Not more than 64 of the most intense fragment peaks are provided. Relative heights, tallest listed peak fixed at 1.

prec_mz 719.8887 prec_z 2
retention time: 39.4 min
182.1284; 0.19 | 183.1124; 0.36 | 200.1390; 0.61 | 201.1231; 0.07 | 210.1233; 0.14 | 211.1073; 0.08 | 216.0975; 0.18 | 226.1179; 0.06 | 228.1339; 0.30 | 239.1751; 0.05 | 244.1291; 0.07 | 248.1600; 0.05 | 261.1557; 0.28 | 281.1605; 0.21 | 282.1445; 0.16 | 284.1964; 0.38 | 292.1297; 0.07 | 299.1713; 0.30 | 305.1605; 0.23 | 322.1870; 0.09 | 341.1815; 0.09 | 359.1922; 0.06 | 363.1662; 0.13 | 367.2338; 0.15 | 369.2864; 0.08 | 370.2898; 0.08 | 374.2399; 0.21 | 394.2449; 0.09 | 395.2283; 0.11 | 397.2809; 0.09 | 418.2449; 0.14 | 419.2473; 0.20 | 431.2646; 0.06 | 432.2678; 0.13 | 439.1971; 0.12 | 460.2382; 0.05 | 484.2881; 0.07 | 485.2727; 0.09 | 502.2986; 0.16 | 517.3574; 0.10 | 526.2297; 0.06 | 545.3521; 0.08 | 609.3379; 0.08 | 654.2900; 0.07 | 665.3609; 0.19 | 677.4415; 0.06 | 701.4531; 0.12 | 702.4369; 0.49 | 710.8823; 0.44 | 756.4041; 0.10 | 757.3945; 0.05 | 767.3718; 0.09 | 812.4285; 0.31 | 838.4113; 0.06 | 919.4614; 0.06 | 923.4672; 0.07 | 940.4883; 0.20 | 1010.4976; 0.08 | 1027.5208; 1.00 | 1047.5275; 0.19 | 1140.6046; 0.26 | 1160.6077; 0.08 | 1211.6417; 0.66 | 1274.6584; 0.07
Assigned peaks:
* 261.1557 = y2 +NK
* 374.2399 = y3 +L
* 502.2986 = y4 +Q
* 665.3609 = y5 +Y
* 812.4285 = y6 +F
* 940.4883 = y7 +Q
* 1027.5208 = y8 +S
* 1140.6046 = y9 +I
* 1211.6417 = y10 +A
* 228.1339 = b2 +QV
* 299.1713 = b3 +A
* 244.1291 = y2-NH3
* 484.2881 = y4-H2O
* 485.2727 = y4-NH3
* 923.4672 = y7-NH3
* 1010.4976 = y8-NH3
* 210.1233 = b2-H2O
* 211.1073 = b2-NH3
* 281.1605 = b3-H2O
* 282.1445 = b3-NH3
* 394.2449 = b4-H2O
* 395.2283 = b4-NH3
* 609.3379 = b6-H2O
* 756.4041 = b7-H2O
* 757.3945 = b7-NH3
* 919.4614 = b8-H2O
* 1047.5275 = b9-H2O
* 1160.6077 = b10-H2O
* 1274.6584 = b11-H2O
* 200.1390 = a2
* 710.8823 = parent-H2O++
* 183.1124 = IS-H2O internal
* 201.1231 = IS internal
* 216.0975 = SQ internal
* 284.1964 = VAI internal
* 292.1297 = YQ internal
* 363.1662 = SQF internal
* 439.1971 = QFY internal
* 526.2297 = SQFY internal
Call: QVAISQFYQLNK
Confidence: 99%
Modifications: none; Molecular formula: C66H103N17O19; Precursor mass error: +0.9 ppm; Share of listed intensity explained: 74%; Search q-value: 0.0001; Species: Chaetomium thermophilum; Measured neutral mass: 1437.763 Da

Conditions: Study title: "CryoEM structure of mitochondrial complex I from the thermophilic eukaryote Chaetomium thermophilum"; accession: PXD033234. The material is from Thermochaetoides thermophila. The sample: material: purified mitochondrial complex I. Protease: trypsin. Acquired on Orbitrap Fusion Lumos with HCD.